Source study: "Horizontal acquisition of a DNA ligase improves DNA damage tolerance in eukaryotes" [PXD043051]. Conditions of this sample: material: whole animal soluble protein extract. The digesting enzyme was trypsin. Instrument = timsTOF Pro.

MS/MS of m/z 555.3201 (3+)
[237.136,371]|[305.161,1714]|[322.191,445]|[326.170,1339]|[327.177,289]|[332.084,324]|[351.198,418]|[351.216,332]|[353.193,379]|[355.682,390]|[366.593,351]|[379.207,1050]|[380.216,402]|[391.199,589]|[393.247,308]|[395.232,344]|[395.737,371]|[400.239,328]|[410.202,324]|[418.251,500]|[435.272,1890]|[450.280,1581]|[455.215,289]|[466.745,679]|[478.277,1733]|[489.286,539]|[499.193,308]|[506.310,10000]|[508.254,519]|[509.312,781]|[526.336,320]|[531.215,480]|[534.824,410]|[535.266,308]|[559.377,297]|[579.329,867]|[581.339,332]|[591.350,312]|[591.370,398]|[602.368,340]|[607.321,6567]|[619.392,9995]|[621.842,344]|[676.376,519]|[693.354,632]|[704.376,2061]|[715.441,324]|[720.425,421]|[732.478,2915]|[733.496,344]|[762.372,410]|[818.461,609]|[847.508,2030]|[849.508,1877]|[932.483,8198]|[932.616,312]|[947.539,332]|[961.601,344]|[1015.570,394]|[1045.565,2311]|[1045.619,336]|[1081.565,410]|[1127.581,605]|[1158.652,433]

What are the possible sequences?
* GLAHVEPLDIIALFR (almost certain, 99%)

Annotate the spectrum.
internal HV 237.136, y2-NH3 305.161, y2 322.191, internal VEP 326.170, a4 351.216, b4 379.207, y3-NH3 418.251, y3 435.272, a5 450.280, internal EPLD 455.215, b9²⁺ 466.745, b5 478.277, y4-NH3 489.286, y4 506.310, a6 579.329, y5-NH3 602.368, b6 607.321, y5 619.392, a7 676.376, b7 704.376, y6-NH3 715.441, y6 732.478, y7 847.508, b9 932.483, b10 1045.565, b11 1158.652

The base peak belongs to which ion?
At m/z 506.310 the ion is y4, which denotes the last 4 residues (ALFR), charge 1+.